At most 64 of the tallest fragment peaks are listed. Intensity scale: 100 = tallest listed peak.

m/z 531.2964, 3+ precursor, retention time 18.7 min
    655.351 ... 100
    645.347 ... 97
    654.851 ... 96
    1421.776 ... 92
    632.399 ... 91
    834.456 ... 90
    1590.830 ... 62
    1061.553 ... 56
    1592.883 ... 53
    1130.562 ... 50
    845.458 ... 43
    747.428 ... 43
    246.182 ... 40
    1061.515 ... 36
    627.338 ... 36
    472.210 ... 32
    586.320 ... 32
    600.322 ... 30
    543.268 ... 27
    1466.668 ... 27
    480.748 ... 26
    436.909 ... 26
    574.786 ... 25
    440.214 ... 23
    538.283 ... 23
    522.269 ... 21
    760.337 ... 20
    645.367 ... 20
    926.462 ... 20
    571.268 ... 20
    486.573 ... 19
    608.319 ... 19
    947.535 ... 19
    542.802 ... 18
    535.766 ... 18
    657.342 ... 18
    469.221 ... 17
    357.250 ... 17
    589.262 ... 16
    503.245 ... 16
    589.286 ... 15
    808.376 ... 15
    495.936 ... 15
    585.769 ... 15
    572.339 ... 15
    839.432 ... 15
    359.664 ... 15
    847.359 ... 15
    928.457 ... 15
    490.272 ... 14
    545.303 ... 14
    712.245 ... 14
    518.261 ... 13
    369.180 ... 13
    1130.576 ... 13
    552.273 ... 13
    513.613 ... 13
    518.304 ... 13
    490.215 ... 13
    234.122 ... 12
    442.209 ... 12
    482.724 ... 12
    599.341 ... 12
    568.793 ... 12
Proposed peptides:
1. [Carbamidomethyl]-LLHSHISDTSVVVK: medium
Peak labels:
- 246.182: y2
- 480.748: b8 2+
- 490.272: b4-H2O
- 522.269: b9-H2O 2+
- 542.802: y10 2+
- 574.786: b10 2+
- 586.320: y11 2+
- 627.338: b5-H2O
- 632.399: y6
- 645.347: b5
- 654.851: y12 2+
- 655.351: y12 2+ iso1
- 747.428: y7
- 834.456: y8
- 845.458: b7
- 947.535: y9
- 1061.553: b9
- 1130.562: b10-H2O
- 1421.776: y13

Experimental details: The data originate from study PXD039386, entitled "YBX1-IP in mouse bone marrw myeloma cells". The sample originates from Mus musculus. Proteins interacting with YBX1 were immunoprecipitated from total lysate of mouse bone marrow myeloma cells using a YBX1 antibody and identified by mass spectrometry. Recorded for this sample: material: bone marrow myeloma cells; treatment: immunoprecipitation with anti-YBX1 antibody; extract: YBX1 immunoprecipitate, in-gel trypsin digest. The proteins were cleaved with trypsin. Measured on Q Exactive HF (CID).